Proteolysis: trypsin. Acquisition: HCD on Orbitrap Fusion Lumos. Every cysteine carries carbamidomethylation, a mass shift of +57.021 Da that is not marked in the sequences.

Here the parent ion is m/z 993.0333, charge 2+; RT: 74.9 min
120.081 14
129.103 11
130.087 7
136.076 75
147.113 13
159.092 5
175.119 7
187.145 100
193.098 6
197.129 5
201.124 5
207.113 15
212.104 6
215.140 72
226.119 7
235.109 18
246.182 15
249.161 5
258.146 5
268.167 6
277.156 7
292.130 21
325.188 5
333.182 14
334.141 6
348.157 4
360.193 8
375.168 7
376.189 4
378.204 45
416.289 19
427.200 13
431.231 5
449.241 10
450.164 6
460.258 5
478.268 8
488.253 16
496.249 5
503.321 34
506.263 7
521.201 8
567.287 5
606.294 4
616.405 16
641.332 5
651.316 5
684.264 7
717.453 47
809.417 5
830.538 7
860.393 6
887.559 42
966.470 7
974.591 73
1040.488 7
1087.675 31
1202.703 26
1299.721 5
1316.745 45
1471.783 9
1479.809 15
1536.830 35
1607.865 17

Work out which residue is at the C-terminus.
Lysine, written K.

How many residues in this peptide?
19 residues in total.

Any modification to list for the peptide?
Nope.

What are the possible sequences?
{"TLYAGYNDLSGITLSGLVK": "99%"}

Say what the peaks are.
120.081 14 none
129.103 11 y1-H2O+
130.087 7 y1-NH3+
136.076 75 imm Y
147.113 13 y1+
159.092 5 none
175.119 7 none
187.145 100 a2+
193.098 6 none
197.129 5 b2-H2O+
201.124 5 internal LS
207.113 15 internal YA-CO
212.104 6 none
215.140 72 b2+
226.119 7 none
235.109 18 internal YA
246.182 15 y2+
249.161 5 internal LY-CO
258.146 5 internal LSG
268.167 6 none
277.156 7 internal LY
292.130 21 internal YAG
325.188 5 none
333.182 14 none
334.141 6 none
348.157 4 none
360.193 8 b3-H2O+
375.168 7 none
376.189 4 none
378.204 45 b3+
416.289 19 y4+
427.200 13 none
431.231 5 b4-H2O+
449.241 10 b4+
450.164 6 internal GYND
460.258 5 none
478.268 8 a5+
488.253 16 b5-H2O+
496.249 5 none
503.321 34 y5+
506.263 7 b5+
521.201 8 none
567.287 5 none
606.294 4 none
616.405 16 y6+
641.332 5 none
651.316 5 b6-H2O+
684.264 7 none
717.453 47 y7+
809.417 5 none
830.538 7 y8+
860.393 6 none
887.559 42 y9+
966.470 7 none
974.591 73 y10+
1040.488 7 none
1087.675 31 y11+
1202.703 26 y12+
1299.721 5 y13-NH3+
1316.745 45 y13+
1471.783 9 none
1479.809 15 y14+
1536.830 35 y15+
1607.865 17 y16+

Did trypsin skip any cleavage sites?
It has none.

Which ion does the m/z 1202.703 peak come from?
The peak at m/z 1202.703 is assigned to y12+, which represents the last 12 residues (DLSGITLSGLVK), charge 1+.

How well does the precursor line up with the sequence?
Theory gives m/z 993.0331; the error is then +0.2 ppm.

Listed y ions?
y1, y2, y4, y5, y6, y7, y8, y9, y10, y11, y12, y13, y14, y15 and y16.